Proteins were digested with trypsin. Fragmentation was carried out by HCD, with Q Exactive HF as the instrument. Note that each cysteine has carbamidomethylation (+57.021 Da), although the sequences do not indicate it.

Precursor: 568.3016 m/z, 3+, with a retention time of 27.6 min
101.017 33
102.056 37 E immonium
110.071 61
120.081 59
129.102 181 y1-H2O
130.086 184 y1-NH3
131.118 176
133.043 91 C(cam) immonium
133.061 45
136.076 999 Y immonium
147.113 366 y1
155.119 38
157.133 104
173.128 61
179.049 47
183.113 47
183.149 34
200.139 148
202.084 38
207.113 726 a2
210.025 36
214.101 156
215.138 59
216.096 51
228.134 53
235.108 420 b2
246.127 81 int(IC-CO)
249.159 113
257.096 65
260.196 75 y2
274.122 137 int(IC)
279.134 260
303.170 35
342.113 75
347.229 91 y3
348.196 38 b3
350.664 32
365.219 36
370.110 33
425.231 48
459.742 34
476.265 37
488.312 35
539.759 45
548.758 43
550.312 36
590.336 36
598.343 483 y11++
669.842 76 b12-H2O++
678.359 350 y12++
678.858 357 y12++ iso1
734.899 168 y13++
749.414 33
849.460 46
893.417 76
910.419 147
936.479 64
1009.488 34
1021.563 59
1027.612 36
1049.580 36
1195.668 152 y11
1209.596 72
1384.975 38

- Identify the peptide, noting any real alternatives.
  #1 AYICPANRPLAESIK (confidence 99%)